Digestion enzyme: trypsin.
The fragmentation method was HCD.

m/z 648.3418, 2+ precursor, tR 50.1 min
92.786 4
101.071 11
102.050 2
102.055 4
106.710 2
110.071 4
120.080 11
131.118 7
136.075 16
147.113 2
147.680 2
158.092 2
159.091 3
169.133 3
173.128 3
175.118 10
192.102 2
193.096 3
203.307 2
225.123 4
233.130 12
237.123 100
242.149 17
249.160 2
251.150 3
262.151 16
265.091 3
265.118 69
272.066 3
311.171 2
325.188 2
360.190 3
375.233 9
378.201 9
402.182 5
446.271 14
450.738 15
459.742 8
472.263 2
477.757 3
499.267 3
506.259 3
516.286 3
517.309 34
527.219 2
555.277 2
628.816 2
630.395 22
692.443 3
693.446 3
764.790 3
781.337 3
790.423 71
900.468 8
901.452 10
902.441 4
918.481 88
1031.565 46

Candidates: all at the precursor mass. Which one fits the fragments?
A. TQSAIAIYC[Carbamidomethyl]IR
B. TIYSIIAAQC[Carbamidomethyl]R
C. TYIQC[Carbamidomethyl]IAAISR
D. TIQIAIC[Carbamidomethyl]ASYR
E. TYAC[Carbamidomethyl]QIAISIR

C - TYIQC[Carbamidomethyl]IAAISR. The b and y ions that match come to 1 for A, 4 for B, 14 for C, 1 for D and 5 for E.

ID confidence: firm, 99%
Peak labels:
175.118  y1
262.151  y2
375.233  y3
446.271  y4
517.309  y5
630.395  y6
790.423  y7
918.481  y8
459.742  y8²⁺
1031.565  y9
516.286  y9²⁺
265.118  b2
378.201  b3
506.259  b4
158.092  y1-NH3
900.468  y8-H2O
901.452  y8-NH3
450.738  y8-H2O²⁺
360.190  b3-H2O
237.123  a2
242.149  internal IQ
402.182  internal IQC[Carbamidomethyl]
101.071  Q immonium
136.075  Y immonium